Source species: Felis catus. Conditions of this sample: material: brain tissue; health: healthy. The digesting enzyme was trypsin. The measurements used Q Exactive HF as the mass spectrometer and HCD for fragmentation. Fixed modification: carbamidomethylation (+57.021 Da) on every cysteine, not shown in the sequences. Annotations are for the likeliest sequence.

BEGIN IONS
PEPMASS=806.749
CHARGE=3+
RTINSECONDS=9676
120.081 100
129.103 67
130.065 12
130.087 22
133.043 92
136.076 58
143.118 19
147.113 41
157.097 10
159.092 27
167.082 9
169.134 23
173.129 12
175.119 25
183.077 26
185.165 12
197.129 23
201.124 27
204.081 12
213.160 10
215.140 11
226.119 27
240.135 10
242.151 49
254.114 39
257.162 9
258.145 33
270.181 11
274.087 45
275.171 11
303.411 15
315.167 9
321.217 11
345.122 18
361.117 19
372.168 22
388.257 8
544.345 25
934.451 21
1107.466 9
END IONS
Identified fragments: 147.113 (y1 +K), 275.171 (y2 +Q), 388.257 (y3 +L), 544.345 (y5 +GV), 274.087 (b2 +(+42.01)-AC), 345.122 (b3 +A), 1107.466 (b9), 129.103 (y1-H2O), 130.087 (y1-NH3), 257.162 (y2-H2O), 258.145 (y2-NH3), 270.181 (internal-LVG), 361.117 (internal-CAE), 372.168 (internal-SFH), 120.081 (imm F), 133.043 (imm C(cam)), 136.076 (imm Y)
Leading candidate: (+42.01)-ACAEYSFHVPSLEELVGVLQK
ID confidence: fairly high
Modified residues: acetylation on the N-terminus
Explained intensity: 57%
Cleavages seen: 7 of 20
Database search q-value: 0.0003
Measured neutral mass: 2417.225 Da
Order taken from the database: A1-C2, E4-V9, P10-V16, G17-V18